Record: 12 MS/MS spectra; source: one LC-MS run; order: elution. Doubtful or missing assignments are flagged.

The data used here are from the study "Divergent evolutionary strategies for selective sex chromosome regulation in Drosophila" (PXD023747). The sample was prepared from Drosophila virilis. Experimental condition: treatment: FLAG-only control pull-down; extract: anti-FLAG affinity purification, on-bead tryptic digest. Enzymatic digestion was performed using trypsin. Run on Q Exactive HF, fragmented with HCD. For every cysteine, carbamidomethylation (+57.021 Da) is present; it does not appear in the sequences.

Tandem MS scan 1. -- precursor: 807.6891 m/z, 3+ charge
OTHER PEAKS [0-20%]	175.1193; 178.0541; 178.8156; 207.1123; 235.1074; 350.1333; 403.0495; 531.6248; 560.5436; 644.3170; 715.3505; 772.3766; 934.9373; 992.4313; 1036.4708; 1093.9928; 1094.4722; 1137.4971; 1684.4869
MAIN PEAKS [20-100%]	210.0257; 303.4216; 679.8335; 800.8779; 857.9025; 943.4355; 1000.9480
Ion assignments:
y23^2 1000.9480
y19^2 800.8779
y22^2 943.4355
y16^2 679.8335
y20^2 857.9025
y25^2 1093.9928
y24^2 1036.4708
y17^2 715.3505
y15^2 644.3170
y26^2 1137.4971
y18^2 772.3766
y22-17^2 934.9373
a2 207.1123
b3 350.1333
y23-17^2 992.4313
b2 235.1074
y1 175.1193
Call: FSDADGNNGNAAGGGGGGGGSNIARDR
Assignment confidence: 0.90
Share of listed intensity explained: 53%; Protein's organism: Drosophila virilis

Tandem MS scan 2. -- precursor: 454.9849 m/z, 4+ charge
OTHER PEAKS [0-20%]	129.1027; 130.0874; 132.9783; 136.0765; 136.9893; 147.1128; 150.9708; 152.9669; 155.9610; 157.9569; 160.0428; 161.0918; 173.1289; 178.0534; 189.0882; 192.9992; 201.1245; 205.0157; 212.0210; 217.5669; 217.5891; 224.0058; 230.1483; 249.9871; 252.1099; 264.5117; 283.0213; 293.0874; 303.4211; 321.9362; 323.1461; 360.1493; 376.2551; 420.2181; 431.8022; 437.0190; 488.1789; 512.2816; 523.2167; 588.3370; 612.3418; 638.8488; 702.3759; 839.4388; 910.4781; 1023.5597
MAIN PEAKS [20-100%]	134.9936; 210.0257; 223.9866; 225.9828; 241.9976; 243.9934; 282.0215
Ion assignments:
y5 588.3370
y1-18 129.1027
b5 523.2167
Y immonium 136.0765
y8 910.4781
y6 702.3759
y11^2 612.3418
y1 147.1128
y7 839.4388
y9^2 512.2816
y7^2 420.2181
y3 376.2551
y9 1023.5597
a2 161.0918
y1-17 130.0874
b2 189.0882
y12-18^2 638.8488
b4 360.1493
Call: TSGNYATVIAHNPDTKK
Assignment confidence: 0.90
Share of listed intensity explained: 12%; Protein's organism: Drosophila virilis

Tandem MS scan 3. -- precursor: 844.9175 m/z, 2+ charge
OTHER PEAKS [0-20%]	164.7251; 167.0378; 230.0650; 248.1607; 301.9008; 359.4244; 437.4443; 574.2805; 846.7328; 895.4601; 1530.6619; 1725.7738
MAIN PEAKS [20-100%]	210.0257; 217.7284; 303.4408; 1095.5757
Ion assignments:
y10 1095.5757
y2 248.1607
y5 574.2805
y8 895.4601
Call: TSGNYATVIAHNPDTK
Assignment confidence: 0.90
Share of listed intensity explained: 19%; Protein's organism: Drosophila virilis

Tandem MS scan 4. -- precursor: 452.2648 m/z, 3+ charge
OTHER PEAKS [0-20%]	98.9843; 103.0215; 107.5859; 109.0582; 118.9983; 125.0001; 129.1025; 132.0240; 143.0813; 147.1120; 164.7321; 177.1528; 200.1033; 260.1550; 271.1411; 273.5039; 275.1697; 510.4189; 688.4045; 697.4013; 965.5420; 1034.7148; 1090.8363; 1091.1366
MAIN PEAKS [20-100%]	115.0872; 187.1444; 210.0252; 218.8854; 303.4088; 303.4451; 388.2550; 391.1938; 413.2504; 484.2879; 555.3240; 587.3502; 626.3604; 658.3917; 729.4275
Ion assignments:
b7 555.3240
y6 587.3502
b6 484.2879
b8 626.3604
y7 658.3917
y8 729.4275
b5 413.2504
y4 388.2550
int. AA-28 115.0872
y1-18 129.1025
y3 275.1697
int. AAQ 271.1411
b9 697.4013
int. AQ 200.1033
y1 147.1120
int. AA 143.0813
Call: KAAAAAAAAAAQLGAK
Assignment confidence: 0.99
Share of listed intensity explained: 59%; Protein's organism: Drosophila virilis

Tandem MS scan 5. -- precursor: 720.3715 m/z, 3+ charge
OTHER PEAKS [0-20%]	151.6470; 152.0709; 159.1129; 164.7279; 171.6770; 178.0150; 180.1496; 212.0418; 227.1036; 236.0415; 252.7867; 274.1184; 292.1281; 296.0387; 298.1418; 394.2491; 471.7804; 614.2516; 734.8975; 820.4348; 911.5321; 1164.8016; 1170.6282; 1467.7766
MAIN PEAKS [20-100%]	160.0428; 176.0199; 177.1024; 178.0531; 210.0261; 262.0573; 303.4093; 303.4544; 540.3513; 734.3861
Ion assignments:
y5 540.3513
y15^2 734.3861
a2 177.1024
b3-18 274.1184
y15 1467.7766
y17^2 820.4348
b3 292.1281
int. APE 298.1418
y12 1170.6282
y9 911.5321
Call: GFSVETAPEASTAATAQPPAKK
Assignment confidence: 0.90
Share of listed intensity explained: 34%; Protein's organism: Drosophila virilis

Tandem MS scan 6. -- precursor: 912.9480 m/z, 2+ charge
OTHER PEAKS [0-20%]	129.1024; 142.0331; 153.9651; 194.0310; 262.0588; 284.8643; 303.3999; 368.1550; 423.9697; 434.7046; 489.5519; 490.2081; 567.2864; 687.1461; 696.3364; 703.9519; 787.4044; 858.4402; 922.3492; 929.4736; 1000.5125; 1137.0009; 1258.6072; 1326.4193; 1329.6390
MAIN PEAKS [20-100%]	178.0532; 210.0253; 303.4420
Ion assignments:
y14 1329.6390
y11 1000.5125
y9 858.4402
y13 1258.6072
b5 567.2864
y10 929.4736
b3 368.1550
b6 696.3364
y8 787.4044
Call: [Gln->pyro-Glu]-QQQKAEEAAAAAAAAEQR
Assignment confidence: 0.90
Share of listed intensity explained: 25%; Protein's organism: Drosophila virilis

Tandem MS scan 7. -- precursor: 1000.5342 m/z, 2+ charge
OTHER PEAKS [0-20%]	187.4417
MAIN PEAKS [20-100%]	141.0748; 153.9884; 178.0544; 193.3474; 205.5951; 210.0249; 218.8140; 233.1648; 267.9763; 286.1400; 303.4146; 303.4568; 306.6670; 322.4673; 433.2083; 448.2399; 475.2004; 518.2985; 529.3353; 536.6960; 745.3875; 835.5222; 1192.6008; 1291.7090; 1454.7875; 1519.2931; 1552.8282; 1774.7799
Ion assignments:
y4 448.2399
a2 233.1648
b4 433.2083
y12 1291.7090
b14 1552.8282
int. LDG 286.1400
Call: FLDGLYVSEKTTVVKTEA
Assignment confidence: 0.60

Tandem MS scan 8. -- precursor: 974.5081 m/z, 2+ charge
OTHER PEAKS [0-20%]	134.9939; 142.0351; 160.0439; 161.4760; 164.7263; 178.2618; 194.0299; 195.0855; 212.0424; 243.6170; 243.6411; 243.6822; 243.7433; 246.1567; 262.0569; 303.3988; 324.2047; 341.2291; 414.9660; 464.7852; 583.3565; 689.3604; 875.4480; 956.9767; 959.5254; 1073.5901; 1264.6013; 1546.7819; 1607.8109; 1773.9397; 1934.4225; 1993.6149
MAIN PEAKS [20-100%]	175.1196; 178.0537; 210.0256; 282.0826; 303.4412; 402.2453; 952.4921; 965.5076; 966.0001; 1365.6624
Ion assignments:
precursor-17^2 966.0001
y4 402.2453
y1 175.1196
y13 1365.6624
precursor-18^2 965.5076
y12 1264.6013
b3 341.2291
b5 583.3565
b14 1546.7819
y15 1607.8109
b10 1073.5901
y8 875.4480
b3-17 324.2047
y7 689.3604
y2 246.1567
Call: ALRLETGNFAWASEGVAR
Assignment confidence: 0.90
Share of listed intensity explained: 33%; Protein's organism: Drosophila virilis

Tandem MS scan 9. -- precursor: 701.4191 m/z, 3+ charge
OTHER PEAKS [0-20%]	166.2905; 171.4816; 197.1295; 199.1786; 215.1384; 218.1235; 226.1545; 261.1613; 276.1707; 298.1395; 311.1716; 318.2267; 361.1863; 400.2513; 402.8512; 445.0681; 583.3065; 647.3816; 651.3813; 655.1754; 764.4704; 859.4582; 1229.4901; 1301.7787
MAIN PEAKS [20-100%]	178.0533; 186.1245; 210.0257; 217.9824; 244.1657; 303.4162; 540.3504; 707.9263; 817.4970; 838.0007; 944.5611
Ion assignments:
y2 244.1657
y15^2 838.0007
y7 817.4970
y13^2 707.9263
y17^2 944.5611
y14^2 764.4704
b2 215.1384
y12^2 651.3813
b3-18 311.1716
y12 1301.7787
b2-18 197.1295
y2-18 226.1545
int. NVF 361.1863
Call: LTNVFIIGKGNKPYISLPK
Assignment confidence: 0.90
Share of listed intensity explained: 42%; Protein's organism: Drosophila virilis

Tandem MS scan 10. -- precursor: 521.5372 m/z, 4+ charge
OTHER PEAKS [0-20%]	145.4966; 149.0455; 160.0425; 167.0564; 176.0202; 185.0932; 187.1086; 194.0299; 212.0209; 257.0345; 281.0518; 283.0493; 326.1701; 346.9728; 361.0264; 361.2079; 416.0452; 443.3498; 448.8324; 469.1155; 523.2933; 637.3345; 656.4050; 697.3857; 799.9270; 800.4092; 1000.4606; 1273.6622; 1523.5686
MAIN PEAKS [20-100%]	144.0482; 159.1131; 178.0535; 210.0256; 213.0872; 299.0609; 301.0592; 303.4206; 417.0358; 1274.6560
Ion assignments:
a2 159.1131
y10^2 637.3345
y10 1273.6622
b2 187.1086
y13^2 799.9270
b7 697.3857
Call: SVGLKPDIPEDLYHMIKK
Assignment confidence: 0.60

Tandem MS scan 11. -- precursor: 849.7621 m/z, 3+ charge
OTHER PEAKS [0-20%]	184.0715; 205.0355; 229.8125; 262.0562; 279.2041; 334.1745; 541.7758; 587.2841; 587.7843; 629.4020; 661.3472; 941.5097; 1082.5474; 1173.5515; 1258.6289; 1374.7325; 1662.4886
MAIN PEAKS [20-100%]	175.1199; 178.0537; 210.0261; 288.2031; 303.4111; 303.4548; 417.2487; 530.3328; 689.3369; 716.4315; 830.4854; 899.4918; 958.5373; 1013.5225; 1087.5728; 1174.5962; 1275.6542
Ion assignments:
y11 1275.6542
y10 1174.5962
b6 689.3369
y7 830.4854
y8 958.5373
b9 1013.5225
y4 530.3328
y6 716.4315
y9 1087.5728
y3 417.2487
y1 175.1199
y2 288.2031
b8 899.4918
b10 1173.5515
y8-17 941.5097
y11-17 1258.6289
y12 1374.7325
a6 661.3472
y5 629.4020
b10^2 iso1 587.7843
b10^2 587.2841
b3 334.1745
Call: AVYAHFPINCVTSEQNSVIEIR
Assignment confidence: 0.99
Share of listed intensity explained: 76%; Protein's organism: Drosophila virilis

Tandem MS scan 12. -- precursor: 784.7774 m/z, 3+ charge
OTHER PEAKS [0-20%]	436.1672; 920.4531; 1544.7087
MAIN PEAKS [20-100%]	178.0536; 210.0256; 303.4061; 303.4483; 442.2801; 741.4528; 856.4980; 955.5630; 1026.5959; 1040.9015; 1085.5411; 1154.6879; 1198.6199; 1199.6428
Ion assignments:
y10 1026.5959
y8 856.4980
b11 1198.6199
b4 442.2801
b10 1085.5411
y7 741.4528
y9 955.5630
y11 1154.6879
Call: VSVREPMQTGIKAVDSLVPIGR
Assignment confidence: 0.90
Share of listed intensity explained: 48%; Protein's organism: Drosophila virilis